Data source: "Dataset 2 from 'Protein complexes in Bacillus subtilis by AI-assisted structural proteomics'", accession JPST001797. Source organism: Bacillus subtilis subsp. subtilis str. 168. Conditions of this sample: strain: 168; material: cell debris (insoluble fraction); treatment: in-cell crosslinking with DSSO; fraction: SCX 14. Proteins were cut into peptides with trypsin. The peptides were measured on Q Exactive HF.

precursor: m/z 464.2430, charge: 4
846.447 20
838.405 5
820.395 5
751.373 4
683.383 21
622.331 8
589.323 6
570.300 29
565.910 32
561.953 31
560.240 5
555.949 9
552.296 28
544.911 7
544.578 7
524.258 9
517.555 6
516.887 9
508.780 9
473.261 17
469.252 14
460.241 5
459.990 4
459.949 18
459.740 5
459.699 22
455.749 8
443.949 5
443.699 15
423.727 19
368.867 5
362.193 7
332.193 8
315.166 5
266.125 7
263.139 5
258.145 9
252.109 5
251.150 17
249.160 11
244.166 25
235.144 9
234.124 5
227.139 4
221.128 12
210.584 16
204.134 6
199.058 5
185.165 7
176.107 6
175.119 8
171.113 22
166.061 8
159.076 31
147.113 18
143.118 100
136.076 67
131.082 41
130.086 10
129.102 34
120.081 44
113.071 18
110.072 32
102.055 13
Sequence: GLIHNSESAVYLTHQGK (confidence 0.99)
Mods: none
Theoretical neutral mass: 1852.9432 Da
Precursor mass error: -0.1 ppm
Share of listed intensity explained: 67%
Cleavages seen: 13 of 16
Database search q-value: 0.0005
Protein match: Heme chaperone HemW (hemW, P54304)
Protein positions: 349-365
Peak annotations: 102.055 [Imm-E], 110.072 [Imm-H], 129.102 [y(1)-18], 130.086 [y(1)-17], 131.082 [internal SA-28], 136.076 [Imm-Y], 143.118 [a(2)], 147.113 [y(1)], 159.076 [internal SA], 171.113 [b(2)], 204.134 [y(2)], 235.144 [internal VY-28], 251.150 [internal IH], 252.109 [internal HN], 258.145 [internal SAV], 263.139 [internal VY], 266.125 [internal HQ], 315.166 [y(3)-17], 332.193 [y(3)], 423.727 [y(7)^2], 459.740 [precursor-18^4], 459.990 [precursor-17^4], 460.241 [precursor-17^4 M+1], 469.252 [y(4)], 473.261 [y(8)^2], 508.780 [y(9)^2], 524.258 [y(14)^3], 552.296 [y(10)^2], 561.953 [y(15)^3], 570.300 [y(5)], 622.331 [b(6)], 683.383 [y(6)], 751.373 [b(7)], 820.395 [b(8)-18], 838.405 [b(8)], 846.447 [y(7)]